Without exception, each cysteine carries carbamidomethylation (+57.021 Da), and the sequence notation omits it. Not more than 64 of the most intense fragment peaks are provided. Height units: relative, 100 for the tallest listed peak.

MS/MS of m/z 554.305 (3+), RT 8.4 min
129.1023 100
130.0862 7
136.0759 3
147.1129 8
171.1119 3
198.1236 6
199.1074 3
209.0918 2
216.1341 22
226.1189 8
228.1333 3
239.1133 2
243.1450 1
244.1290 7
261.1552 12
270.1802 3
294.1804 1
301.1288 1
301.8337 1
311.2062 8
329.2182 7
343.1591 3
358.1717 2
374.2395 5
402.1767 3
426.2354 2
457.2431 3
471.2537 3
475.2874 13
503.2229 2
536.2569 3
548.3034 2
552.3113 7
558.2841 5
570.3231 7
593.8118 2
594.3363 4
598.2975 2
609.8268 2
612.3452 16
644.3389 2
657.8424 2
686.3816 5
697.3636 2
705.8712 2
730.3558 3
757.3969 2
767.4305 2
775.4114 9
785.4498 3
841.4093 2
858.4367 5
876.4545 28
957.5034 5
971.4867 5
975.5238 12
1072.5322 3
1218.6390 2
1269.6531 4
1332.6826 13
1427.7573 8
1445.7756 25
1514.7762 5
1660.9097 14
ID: SKLNDKVTYHTLNK
Confidence: firm, 99%
Formula: C73H121N21O23
Share of listed intensity explained: 86%
From protein: Gylcosyl hydrolase 115 C-terminal domain-containing protein (SMACR_06373, A0A8S8ZMS3)
Location: 868-881
Organism: Sordaria macrospora
Observed mass: 1659.893 Da
Order taken from the database: S1-K2
Peaks accounted for:
- 129.1023: y1-H2O+
- 130.0862: y1-NH3+
- 136.0759: imm Y
- 147.1129: y1+
- 198.1236: b2-H2O+
- 199.1074: b2-NH3+
- 216.1341: b2+
- 228.1333: int LN
- 239.1133: int HT
- 243.1450: y2-H2O+
- 244.1290: y2-NH3+
- 261.1552: y2+
- 301.1288: int YH
- 311.2062: b3-H2O+
- 329.2182: b3+
- 343.1591: int LND
- 358.1717: int NDK
- 374.2395: y3+
- 402.1767: int TYH
- 426.2354: b4-NH3+
- 457.2431: int NDKV
- 471.2537: int KLND
- 475.2874: y4+
- 503.2229: int TYHT
- 548.3034: precursor-H2O+++
- 552.3113: y9++
- 558.2841: b5+
- 593.8118: b10++
- 594.3363: y5-H2O+
- 609.8268: y10++
- 612.3452: y5+
- 644.3389: b11++
- 657.8424: y11-H2O++
- 686.3816: b6+
- 757.3969: y6-H2O+
- 767.4305: b7-H2O+
- 775.4114: y6+
- 785.4498: b7+
- 858.4367: y7-H2O+
- 876.4545: y7+
- 957.5034: y8-H2O+
- 975.5238: y8+
- 1218.6390: y10+
- 1269.6531: b11-H2O+
- 1332.6826: y11+
- 1427.7573: y12-H2O+
- 1445.7756: y12+
- 1514.7762: b13+

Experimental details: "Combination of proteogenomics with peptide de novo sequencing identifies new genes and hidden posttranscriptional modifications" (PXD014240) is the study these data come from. The sample material stems from Sordaria macrospora. Protease used: trypsin.